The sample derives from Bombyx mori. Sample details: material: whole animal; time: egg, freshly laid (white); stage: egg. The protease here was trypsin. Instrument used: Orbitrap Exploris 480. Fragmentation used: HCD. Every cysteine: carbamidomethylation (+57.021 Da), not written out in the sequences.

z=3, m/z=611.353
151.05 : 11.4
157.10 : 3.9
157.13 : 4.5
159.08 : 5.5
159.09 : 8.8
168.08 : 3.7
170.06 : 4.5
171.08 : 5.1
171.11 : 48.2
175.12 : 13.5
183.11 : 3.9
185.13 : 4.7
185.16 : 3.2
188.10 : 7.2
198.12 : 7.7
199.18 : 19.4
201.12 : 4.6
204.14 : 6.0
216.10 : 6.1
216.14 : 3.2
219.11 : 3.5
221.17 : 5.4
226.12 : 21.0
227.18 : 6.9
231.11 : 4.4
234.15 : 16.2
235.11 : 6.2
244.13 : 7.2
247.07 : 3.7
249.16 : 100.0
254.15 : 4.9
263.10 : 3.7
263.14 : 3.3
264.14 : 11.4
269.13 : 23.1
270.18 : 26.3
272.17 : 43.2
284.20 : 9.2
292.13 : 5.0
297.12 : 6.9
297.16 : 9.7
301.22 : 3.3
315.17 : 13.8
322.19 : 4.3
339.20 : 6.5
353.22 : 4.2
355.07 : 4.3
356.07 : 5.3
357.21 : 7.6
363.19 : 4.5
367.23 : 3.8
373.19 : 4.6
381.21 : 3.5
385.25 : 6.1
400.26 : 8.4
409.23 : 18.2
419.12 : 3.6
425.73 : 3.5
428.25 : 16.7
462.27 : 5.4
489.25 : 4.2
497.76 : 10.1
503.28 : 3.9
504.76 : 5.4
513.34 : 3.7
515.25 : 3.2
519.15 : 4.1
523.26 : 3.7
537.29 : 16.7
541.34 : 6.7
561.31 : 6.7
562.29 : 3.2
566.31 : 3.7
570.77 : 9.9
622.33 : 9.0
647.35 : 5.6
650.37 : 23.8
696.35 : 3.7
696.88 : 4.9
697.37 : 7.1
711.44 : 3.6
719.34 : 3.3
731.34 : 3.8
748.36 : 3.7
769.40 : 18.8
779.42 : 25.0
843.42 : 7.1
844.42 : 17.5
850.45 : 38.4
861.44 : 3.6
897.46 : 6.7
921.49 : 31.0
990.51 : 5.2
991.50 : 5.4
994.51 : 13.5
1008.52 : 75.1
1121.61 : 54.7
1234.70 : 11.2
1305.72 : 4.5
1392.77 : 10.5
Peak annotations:
175.12	y1 +R
272.17	y2 +P
409.23	y3 +H
537.29	y4 +Q
650.37	y5 +L
779.42	y6 +E
850.45	y7 +A
425.73	y7(2+)
921.49	y8 +A
1008.52	y9 +S
504.76	y9(2+)
1121.61	y10 +L
561.31	y10(2+)
1234.70	y11 +I
1305.72	y12 +A
1392.77	y13 +S
696.88	y13(2+)
171.11	b2 +AV
284.20	b3 +L
711.44	b7
990.51	y9-H2O
991.50	y9-NH3
157.13	internal-AI-CO
159.08	internal-SA
183.11	internal-LS-H2O
185.13	internal-AI
199.18	internal-IL-CO
201.12	internal-LS
216.14	internal-K(+27.99)S-CO
226.12	internal-K(+27.99)S-H2O
227.18	internal-IL
244.13	internal-K(+27.99)S
270.18	internal-LK(+27.99)
315.17	internal-K(+27.99)SA
385.25	internal-SAIL
428.25	internal-LK(+27.99)SA
Likeliest peptide: AVLK(+27.99)SAILSAAELQHPR
How sure: 90%
PTMs: formylation on K4
Share of listed intensity explained: 54%
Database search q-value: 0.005
Precursor neutral mass: 1831.037 Da
Residues whose order the peaks leave open: A1-V2